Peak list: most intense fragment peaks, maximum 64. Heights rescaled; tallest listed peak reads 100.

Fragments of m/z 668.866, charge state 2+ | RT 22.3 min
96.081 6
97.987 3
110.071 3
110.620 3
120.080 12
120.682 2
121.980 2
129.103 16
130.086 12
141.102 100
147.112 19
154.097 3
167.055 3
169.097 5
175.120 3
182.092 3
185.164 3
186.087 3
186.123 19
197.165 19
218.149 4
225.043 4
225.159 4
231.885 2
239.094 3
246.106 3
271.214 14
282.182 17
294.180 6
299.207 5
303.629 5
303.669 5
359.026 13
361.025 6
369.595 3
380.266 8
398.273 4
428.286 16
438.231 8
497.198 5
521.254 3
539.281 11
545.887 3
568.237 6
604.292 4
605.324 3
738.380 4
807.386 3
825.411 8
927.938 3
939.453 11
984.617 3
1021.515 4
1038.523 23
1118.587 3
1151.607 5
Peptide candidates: {"K[Carbamidomethyl]IVNSAQTGSFK": "65%", "[Carbamidomethyl]-KIVNSAQTGSFK": "25%"}
Too few site-determining ions to place the modification firmly.
Precursor neutral mass: 1335.717 Da
Peak annotations, taking the likeliest candidate:
| m/z | ion |
|---|---|
| 120.080 | Imm-F |
| 129.103 | y(1)-H2O |
| 130.086 | y(1)-NH3 |
| 147.112 | y(1) |
| 246.106 | internal TGS |
| 271.214 | a(2) |
| 282.182 | b(2)-NH3 |
| 294.180 | y(2) |
| 299.207 | b(2) |
| 380.266 | b(3)-H2O |
| 398.273 | b(3) |
| 438.231 | y(4) |
| 539.281 | y(5) |
| 738.380 | y(7) |
| 807.386 | y(8)-H2O |
| 825.411 | y(8) |
| 939.453 | y(9) |
| 1038.523 | y(10) |
| 1151.607 | y(11) |

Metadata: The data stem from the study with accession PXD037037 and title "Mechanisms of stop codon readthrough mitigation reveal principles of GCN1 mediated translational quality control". Organisms in this study: Caenorhabditis elegans and Homo sapiens. The study examines how metazoan cells clear proteins made by stop codon readthrough into the 3′UTR, involving the BAG6 chaperone complex and the ribosome collision sensor GCN1. Proteomics covers affinity pull-downs (GFP-Trap interactome and mRNA pull-down of a YFP reporter) from C. elegans and samples from human HEK293 cells. The proteins were cleaved with trypsin. Instrument: Q Exactive HF (fragmentation by HCD).